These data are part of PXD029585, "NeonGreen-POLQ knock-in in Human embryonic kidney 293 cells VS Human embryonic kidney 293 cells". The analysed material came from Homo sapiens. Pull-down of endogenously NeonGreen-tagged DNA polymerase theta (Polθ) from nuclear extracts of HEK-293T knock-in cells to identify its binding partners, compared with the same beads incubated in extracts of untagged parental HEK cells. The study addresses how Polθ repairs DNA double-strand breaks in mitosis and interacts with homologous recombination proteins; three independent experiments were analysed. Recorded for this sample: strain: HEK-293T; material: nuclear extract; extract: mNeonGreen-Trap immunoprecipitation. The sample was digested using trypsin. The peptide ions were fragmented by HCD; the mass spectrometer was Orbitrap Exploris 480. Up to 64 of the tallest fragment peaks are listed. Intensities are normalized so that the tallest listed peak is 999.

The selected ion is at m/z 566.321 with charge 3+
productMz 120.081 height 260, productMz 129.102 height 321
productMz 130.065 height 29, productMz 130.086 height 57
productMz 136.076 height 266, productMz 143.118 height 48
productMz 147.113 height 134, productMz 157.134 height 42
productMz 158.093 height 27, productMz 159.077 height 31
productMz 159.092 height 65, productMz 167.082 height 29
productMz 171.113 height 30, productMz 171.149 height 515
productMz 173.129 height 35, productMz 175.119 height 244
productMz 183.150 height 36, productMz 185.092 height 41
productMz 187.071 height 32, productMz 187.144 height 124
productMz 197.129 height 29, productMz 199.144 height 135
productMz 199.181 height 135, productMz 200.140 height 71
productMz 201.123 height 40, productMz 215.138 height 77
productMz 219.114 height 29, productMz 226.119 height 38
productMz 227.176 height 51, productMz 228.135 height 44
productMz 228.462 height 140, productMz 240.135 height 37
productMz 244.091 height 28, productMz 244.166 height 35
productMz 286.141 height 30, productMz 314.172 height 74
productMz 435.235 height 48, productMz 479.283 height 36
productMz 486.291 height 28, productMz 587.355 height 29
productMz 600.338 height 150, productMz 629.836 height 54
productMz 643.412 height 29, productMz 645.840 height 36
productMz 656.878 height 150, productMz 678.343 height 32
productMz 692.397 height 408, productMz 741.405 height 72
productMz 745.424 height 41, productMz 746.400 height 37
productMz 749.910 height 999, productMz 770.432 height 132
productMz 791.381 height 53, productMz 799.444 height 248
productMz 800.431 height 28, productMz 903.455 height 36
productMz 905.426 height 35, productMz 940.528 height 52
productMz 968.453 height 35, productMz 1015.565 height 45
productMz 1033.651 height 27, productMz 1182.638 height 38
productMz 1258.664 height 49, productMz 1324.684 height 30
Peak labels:
mz,ion
175.12,y1
435.24,y3
479.28,y8++
600.34,y10++
656.88,y11++
692.40,y12++
749.91,y13++
799.44,y14++
199.14,b2
314.17,b3
158.09,y1-NH3
770.43,y6-NH3
940.53,y8-NH3
1182.64,y10-NH3
171.15,a2
143.12,internal-GL-CO
159.08,internal-DA-CO
171.11,internal-GL
187.07,internal-DA
197.13,internal-VP
200.14,internal-LN-CO
228.14,internal-LN
286.14,internal-VDA
136.08,imm Y
Matches:
1. VVDALNQGLPRVPYR (confidence 99%)
Modifications: none
Elemental formula: C76H125N23O21
Matched intensity: 61%
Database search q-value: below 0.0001
Source protein: Kinesin-like protein KIF22 (KIF22, Q14807)
Protein's organism: Homo sapiens
Order not fixed by the main ion series: N6-Q7, G8-V12, P13-Y14